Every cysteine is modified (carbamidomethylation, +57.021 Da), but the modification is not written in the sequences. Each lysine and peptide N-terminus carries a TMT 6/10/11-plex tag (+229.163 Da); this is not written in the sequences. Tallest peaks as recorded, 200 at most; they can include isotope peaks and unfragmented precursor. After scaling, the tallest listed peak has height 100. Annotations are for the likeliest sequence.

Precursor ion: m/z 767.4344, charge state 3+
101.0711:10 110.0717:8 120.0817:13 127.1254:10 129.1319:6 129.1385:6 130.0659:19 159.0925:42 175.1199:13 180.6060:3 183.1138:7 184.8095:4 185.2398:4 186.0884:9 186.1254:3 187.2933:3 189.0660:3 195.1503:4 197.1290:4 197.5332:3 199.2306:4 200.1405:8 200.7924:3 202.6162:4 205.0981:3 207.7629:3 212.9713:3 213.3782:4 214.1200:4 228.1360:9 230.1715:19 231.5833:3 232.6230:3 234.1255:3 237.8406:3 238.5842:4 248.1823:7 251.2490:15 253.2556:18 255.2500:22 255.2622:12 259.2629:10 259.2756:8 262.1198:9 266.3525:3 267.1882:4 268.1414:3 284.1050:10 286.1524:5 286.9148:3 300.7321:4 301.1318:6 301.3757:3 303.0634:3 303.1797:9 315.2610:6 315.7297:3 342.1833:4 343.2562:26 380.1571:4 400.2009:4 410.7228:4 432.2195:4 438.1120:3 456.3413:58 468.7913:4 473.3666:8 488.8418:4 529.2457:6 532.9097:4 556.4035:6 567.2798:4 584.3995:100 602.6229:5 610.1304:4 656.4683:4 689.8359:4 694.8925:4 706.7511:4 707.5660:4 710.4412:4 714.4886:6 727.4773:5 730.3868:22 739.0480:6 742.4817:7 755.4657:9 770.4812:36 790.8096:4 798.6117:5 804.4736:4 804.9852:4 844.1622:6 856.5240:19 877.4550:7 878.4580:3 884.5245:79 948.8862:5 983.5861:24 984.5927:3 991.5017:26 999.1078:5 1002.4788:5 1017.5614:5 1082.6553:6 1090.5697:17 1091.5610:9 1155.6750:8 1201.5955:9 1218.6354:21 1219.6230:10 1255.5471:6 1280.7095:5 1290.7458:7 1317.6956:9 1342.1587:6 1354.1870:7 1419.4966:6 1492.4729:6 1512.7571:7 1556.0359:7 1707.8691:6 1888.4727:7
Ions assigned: 175.1199 -> y1, 303.1797 -> y2, 432.2195 -> y3, 730.3868 -> y6, 877.4550 -> y7, 991.5017 -> y8, 1090.5697 -> y9, 1218.6354 -> y10, 1317.6956 -> y11, 343.2562 -> b1, 456.3413 -> b2, 584.3995 -> b3, 770.4812 -> b4, 884.5245 -> b5, 983.5861 -> b6, 1082.6553 -> b7, 286.1524 -> y2-NH3, 1201.5955 -> y10-NH3, 315.2610 -> a1, 556.4035 -> a3, 742.4817 -> a4, 856.5240 -> a5, 186.0884 -> GQ internal, 186.1254 -> NV-CO internal, 200.1405 -> VQ-CO internal, 205.0981 -> FG internal, 214.1200 -> NV internal, 228.1360 -> VQ internal, 234.1255 -> NF-CO internal, 262.1198 -> NF internal, 301.1318 -> WN internal, 400.2009 -> WNV internal, 101.0711 -> imm Q, 120.0817 -> imm F, 159.0925 -> imm W, 230.1715 -> whole tag, 127.1254 -> tag reporter, 129.1319 -> tag reporter, 129.1385 -> tag reporter, 878.4580 -> y7 M+1, 984.5927 -> b6 M+1
Putative peptide: LIQWNVVQVNFGQLEQR, firm
PTMs: only the fixed ones
Molecular formula: C102[13C]4H167N28[15N]O28
Precursor mass error: +7.5 ppm
Matched intensity: 59%
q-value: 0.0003
Protein match: Hemicentin (MGAL_10B080493, A0A8B6D6P0)
Protein's organism: Mytilus galloprovincialis
Precursor neutral mass: 2299.281 Da
Residues whose order the peaks leave open: G12-L14

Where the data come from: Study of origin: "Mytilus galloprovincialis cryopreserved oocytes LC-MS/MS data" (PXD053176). The sample originates from Mytilus galloprovincialis. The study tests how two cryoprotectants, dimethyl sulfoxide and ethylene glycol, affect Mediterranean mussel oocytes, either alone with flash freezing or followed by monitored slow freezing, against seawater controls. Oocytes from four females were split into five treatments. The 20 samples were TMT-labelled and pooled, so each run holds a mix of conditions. Sample conditions: material: oocytes; multiplexed conditions: seawater control, DMSO 1.5 M, ethylene glycol 1.5 M, each cryoprotectant with flash freezing or monitored slow freezing; fraction: 8. The proteins were cleaved with trypsin. Source instrument: LTQ Orbitrap Elite.